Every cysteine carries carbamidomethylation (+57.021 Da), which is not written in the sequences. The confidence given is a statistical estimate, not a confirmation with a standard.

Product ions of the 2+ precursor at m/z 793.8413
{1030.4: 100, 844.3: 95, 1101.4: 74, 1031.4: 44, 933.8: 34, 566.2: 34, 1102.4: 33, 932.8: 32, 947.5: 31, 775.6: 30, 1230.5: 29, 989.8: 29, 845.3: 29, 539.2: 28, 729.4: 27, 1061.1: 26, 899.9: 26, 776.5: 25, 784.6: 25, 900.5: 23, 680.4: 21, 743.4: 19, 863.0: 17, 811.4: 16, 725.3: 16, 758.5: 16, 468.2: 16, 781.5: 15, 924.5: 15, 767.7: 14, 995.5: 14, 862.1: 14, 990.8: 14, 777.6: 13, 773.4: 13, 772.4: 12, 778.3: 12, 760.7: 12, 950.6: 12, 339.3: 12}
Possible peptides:
1. ENLEAWDYFEDR	firm, 99%
Mods: none | Molecular formula: C71H95N17O25 | Share of listed intensity explained: 52% | Bonds covered: 5 of 11 | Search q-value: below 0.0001 | Order not fixed by the main ion series: E1-L3, D7-Y8, F9-R12
Peaks accounted for:
{1030.4: 100 y7, 844.3: 95 y6, 1101.4: 74 y8, 1031.4: 44 y7 isotope, 933.8: 34 unassigned, 566.2: 34 y4, 1102.4: 33 y8 isotope, 932.8: 32 unassigned, 947.5: 31 unassigned, 775.6: 30 unassigned, 1230.5: 29 y9, 989.8: 29 unassigned, 845.3: 29 y6 isotope, 539.2: 28 b5-H2O, 729.4: 27 y5 or y11++, 1061.1: 26 unassigned, 899.9: 26 unassigned, 776.5: 25 unassigned, 784.6: 25 unassigned, 900.5: 23 unassigned, 680.4: 21 unassigned, 743.4: 19 b6, 863.0: 17 unassigned, 811.4: 16 unassigned, 725.3: 16 b6-H2O, 758.5: 16 unassigned, 468.2: 16 b4-H2O, 781.5: 15 unassigned, 924.5: 15 unassigned, 767.7: 14 unassigned, 995.5: 14 unassigned, 862.1: 14 unassigned, 990.8: 14 unassigned, 777.6: 13 unassigned, 773.4: 13 unassigned, 772.4: 12 unassigned, 778.3: 12 unassigned, 760.7: 12 unassigned, 950.6: 12 unassigned, 339.3: 12 b3-H2O}

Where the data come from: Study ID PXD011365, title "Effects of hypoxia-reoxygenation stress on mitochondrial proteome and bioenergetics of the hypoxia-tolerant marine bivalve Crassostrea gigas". Organism of origin: Magallana gigas. Experimental condition: material: gill mitochondria; extract: phosphoprotein-enriched mitochondrial proteins. Proteolysis was carried out with trypsin. MS2 resolution: low (0.5 m/z tolerance).